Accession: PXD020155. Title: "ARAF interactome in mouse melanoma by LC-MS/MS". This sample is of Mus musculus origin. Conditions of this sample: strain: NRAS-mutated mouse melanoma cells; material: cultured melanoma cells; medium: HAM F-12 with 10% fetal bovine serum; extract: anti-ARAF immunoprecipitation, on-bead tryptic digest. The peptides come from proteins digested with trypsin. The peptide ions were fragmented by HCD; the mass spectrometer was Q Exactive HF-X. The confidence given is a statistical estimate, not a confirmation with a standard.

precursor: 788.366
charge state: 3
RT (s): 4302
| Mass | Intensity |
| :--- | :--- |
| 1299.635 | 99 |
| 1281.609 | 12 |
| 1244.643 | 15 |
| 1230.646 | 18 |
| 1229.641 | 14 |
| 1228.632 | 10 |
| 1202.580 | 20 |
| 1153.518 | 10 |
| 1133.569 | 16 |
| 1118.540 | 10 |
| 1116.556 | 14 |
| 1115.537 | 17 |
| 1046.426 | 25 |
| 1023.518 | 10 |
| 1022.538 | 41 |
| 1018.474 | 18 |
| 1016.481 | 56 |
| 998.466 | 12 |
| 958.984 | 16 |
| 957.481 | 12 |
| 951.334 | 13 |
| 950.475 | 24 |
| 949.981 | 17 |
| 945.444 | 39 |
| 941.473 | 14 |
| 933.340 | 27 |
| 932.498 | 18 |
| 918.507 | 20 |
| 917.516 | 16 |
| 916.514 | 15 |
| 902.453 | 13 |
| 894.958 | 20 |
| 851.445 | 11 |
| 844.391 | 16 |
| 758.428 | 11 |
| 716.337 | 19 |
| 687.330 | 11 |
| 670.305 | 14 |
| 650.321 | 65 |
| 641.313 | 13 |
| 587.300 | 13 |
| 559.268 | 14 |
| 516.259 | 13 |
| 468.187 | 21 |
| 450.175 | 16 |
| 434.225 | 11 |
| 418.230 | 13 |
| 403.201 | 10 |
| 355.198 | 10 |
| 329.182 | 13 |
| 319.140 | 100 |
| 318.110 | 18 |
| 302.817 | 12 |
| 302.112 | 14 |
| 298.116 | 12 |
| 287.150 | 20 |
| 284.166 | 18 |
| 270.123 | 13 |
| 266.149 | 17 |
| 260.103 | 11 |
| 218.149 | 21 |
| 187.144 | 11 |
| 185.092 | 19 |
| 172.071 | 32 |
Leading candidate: QWTSMMEGLPSVATQEATMHK [strong]
Elemental formula: C100H159N27O33S3; Explained intensity: 33%; Cleavages seen: 8 of 20; Protein match: Trinucleotide repeat-containing gene 6B protein (Tnrc6b, Q8BKI2); Species: Mus musculus; Observed mass: 2362.076 Da; Residues the ladder does not order: Q1-L9, S11-V12, T18-K21
Assignments: 1299.635 y12, 650.321 y12 2+, 1016.481 y9, 945.444 y8, 287.150 a2, 1202.580 y11, 716.337 y6, 318.110 MEG internal, 844.391 y7, 516.259 y4, 641.313 y12-H2O 2+, 587.300 y5, 998.466 y9-H2O, 298.116 b2-NH3, 355.198 GLPS internal